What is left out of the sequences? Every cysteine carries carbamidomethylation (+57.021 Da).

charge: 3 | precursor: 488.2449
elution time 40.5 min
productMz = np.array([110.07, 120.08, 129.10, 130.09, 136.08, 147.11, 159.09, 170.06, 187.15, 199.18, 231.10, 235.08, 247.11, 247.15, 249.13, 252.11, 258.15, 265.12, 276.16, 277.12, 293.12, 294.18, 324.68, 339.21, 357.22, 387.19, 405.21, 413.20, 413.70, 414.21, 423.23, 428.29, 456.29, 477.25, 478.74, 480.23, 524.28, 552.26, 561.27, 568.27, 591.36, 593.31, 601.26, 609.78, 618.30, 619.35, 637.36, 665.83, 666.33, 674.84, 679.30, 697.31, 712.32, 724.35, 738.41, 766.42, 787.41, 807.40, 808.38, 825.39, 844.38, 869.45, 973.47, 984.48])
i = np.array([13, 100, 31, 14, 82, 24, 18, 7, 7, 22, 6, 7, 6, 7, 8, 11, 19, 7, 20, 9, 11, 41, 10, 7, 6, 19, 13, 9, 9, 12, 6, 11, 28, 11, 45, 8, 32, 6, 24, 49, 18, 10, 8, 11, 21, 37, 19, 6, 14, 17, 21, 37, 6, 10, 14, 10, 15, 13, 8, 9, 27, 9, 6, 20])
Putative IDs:
* ILNHDMTLTEFK as its M+1 isotope, 0.90
Formula: C65H104N16O20S
Calculated monoisotopic mass: 1460.7334 Da
Protein: Heme A synthase COX15 (COX15, Q7KZN9)
Protein positions: 132-143
Organism: Homo sapiens
Neutral mass: 1461.713 Da (M+1 peak)
Stretches of unproven order: none
Ions assigned:
immonium H 110.07
immonium F 120.08
y1-H2O 129.10
y1-NH3 130.09
y1 147.11
a2 199.18
TE internal 231.10
EF-CO internal 249.13
NH internal 252.11
EF internal 277.12
y2 294.18
b7^2 413.20
b7^2 13C 413.70
y3 423.23
LNHD internal 480.23
y4 524.28
y9-H2O^2 552.26
y9^2 561.27
b5 593.31
y10-NH3^2 609.78
y10^2 618.30
y5-H2O 619.35
y5 637.36
y11-H2O^2 665.83
y11-NH3^2 666.33
y11^2 674.84
b6 724.35
y6 738.41
b7-H2O 807.40
b7-NH3 808.38
b7 825.39
y7 869.45
y8 984.48
Probable co-eluting peptide: KLDVYFEYEEK (3+), giving y2 276.16, b3 357.22, b4 456.29, y4 568.27, y5 697.31, b6 766.42, y6 844.38

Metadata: The origin of the sample is Homo sapiens. Proteins were subjected to digestion with trypsin. Precursor fragmentation: HCD.